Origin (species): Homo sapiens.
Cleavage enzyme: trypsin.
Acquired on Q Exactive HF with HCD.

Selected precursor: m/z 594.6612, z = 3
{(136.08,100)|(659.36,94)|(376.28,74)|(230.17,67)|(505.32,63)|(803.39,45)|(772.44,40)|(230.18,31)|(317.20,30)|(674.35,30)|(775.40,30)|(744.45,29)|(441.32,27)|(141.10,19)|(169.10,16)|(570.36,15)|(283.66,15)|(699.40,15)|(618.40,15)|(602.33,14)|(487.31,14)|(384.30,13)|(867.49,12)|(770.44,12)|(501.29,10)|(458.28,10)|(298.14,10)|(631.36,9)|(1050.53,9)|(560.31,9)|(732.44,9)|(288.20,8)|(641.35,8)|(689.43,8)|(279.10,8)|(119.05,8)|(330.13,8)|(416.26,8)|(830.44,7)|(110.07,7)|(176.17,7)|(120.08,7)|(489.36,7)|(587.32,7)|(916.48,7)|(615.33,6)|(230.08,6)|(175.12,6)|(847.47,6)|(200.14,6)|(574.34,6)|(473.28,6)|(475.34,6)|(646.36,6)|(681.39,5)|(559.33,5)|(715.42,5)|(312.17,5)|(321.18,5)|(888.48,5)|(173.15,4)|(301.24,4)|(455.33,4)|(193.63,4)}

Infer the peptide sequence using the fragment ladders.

Precursor at m/z 594.6612 and 3+, hence neutral mass 1780.962 Da.

Beginning at water plus a proton (19.018), read the y ions from the C-terminus:
y1 376.28: +357.26 = K(+229.16)
y2 505.32: +129.04 = E
y3 618.40: +113.08 = L/I
y4 732.44: +114.04 = N
y5 847.47: +115.03 = D
Interval from the last y ion to the full peptide (MH+): 934.50 = a gap (residues unknown)

b series | from N-terminus | start H+ (1.007):
b1 317.20: +316.19 = S with the terminal +229.16
b3 501.29: +184.09 = tentatively P + S, order unknown
b4 602.33: +101.04 = T
b5 659.36: +57.03 = G
b6 772.44: +113.08 = L/I
b8 1050.53: +278.09 = tentatively D + Y, or F + M, or M + M(+15.99), order unknown

The complement of y 847.47 lies 163.07 from b 772.44: Y

That gives [TMT6plex]-S(184.09 Da)TGLYDNLEK[TMT6plex]; these steps do not settle the rest. L is written for L/I.

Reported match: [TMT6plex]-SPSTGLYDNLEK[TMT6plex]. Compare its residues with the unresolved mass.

184.09 Da is PS, whose residues add up to 184.085.
Total: 1780.961 Da calculated, 1780.962 Da from the precursor.

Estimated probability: 99%
Identified fragments: 136.08 Imm-Y; 659.36 b_5; 376.28 y_1; 230.17 cleaved tag; 505.32 y_2; 772.44 b_6; 317.20 b_1; 744.45 a_6; 618.40 y_3; 602.33 b_4; 487.31 y_2-H2O; 501.29 b_3; 631.36 a_5; 1050.53 b_8; 732.44 y_4; 641.35 y_9^2+; 279.10 int(YD); 830.44 y_5-NH3; 230.08 int(DN); 847.47 y_5; 574.34 a_4; 715.42 y_4-NH3